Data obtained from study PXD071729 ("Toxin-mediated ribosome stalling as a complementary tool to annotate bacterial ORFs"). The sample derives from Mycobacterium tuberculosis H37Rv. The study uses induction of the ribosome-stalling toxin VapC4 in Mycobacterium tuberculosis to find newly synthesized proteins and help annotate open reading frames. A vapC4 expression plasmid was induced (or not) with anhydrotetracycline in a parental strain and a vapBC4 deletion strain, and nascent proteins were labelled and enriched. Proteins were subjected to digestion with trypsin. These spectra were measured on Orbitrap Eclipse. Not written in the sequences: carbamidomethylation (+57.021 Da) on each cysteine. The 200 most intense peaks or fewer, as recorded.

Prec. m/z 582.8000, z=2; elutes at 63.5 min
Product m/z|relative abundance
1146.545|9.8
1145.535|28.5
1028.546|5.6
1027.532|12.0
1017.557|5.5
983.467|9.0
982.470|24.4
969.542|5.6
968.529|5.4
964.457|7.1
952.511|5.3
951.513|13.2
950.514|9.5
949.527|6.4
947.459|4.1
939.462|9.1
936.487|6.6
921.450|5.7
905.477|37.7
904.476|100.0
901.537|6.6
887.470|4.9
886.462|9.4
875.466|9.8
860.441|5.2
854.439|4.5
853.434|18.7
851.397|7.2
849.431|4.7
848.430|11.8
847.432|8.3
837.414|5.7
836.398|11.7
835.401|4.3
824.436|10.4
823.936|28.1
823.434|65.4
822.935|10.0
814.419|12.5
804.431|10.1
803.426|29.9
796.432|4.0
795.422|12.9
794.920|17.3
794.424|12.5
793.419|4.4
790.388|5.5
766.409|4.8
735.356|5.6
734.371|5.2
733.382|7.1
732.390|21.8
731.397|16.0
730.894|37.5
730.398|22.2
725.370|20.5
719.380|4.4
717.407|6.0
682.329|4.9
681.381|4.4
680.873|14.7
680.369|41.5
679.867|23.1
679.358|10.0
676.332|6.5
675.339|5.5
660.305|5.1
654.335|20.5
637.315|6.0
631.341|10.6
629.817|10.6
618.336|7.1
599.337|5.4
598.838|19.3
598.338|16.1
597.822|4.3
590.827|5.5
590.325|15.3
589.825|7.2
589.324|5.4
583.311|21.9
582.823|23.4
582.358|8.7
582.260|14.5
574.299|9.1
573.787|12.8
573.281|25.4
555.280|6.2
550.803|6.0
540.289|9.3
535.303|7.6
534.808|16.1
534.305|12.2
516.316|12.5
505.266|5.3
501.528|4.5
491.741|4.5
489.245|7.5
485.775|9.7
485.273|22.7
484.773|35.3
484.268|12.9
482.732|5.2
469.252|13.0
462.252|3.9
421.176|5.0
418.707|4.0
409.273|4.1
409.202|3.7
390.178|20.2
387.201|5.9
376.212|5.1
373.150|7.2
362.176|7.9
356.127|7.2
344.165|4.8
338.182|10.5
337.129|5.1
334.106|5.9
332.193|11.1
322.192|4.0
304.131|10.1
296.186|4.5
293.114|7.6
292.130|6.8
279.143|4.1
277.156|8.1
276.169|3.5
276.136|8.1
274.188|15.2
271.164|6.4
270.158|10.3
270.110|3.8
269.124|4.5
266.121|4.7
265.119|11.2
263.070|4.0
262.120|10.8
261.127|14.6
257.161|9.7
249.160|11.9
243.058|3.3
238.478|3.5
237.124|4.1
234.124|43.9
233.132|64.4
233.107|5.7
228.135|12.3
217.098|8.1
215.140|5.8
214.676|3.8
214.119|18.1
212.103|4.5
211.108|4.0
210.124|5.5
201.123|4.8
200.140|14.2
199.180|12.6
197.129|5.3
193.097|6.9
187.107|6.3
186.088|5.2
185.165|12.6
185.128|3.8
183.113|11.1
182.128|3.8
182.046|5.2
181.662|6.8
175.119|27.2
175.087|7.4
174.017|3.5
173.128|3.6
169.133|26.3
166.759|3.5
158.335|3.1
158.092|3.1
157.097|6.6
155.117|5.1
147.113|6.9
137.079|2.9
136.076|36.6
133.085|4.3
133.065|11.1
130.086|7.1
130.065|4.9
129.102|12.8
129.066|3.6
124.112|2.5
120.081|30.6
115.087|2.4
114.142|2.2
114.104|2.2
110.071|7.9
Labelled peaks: 904.476: y8 | 233.132: a2 | 905.477: y8 isotope | 803.426: y7 | 175.119: y1 | 732.390: y6 | 274.188: y2 | 261.127: b2 | 516.316: y4 | 631.341: y5 | 804.431: y7 isotope | 257.161: y2-NH3 | 886.462: y8-H2O | 362.176: b3 | 550.803: precursor-CH4SO^2+ | 1017.557: y9 | 197.129: b2-CH4SO | 887.470: y8-H2O isotope | 344.165: b3-H2O | 158.092: y1-NH3
Candidate: M[+15.9949]ITATDLEVR
Confidence in the match: 99%
PTMs: oxidation on M1
Explained intensity: 19%
Backbone bonds with an ion: 8 of 9
Species: Mycobacterium tuberculosis
Measured neutral mass: 1163.585 Da
Looks chimeric with: NFQVIYEQANAHGQK [z=3] - 147.113: y1 | 262.120: b2 | 332.193: y3 | 390.178: b3 | 469.252: y4 | 489.245: b4 | 540.289: y5 | 654.335: y6 | 725.370: y7 | 853.434: y8 | 982.470: y9 | 1145.535: y10